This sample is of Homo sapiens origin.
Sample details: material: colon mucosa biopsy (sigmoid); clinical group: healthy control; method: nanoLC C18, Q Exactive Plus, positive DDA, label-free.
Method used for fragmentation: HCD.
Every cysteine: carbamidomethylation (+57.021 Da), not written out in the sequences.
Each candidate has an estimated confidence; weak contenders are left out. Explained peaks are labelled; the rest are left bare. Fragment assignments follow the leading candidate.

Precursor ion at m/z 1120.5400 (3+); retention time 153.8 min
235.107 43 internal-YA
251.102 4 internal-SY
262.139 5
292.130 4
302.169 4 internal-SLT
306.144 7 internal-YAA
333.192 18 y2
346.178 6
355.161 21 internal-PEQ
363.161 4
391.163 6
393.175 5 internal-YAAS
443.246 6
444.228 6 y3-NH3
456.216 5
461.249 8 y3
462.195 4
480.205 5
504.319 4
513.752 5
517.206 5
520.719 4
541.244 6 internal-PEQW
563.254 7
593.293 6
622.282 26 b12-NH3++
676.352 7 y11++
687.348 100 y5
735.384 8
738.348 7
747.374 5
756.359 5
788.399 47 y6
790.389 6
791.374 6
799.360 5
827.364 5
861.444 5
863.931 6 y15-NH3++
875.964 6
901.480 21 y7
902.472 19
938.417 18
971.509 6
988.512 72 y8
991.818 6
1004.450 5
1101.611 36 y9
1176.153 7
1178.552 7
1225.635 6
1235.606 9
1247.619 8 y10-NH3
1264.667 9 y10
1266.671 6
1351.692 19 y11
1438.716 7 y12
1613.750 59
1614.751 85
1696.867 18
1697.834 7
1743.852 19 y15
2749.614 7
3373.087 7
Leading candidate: (carb)-TGVETTTPSKQSNNKYAASSYLSLTPEQWK
Match probability: 0.80
Runners-up: TGVETTTPSK(carb)QSNNKYAASSYLSLTPEQWK, probability 0.05; other, probability 0.15
From protein: Immunoglobulin lambda constant 6 (IGLC6, P0CF74)
Organism: Homo sapiens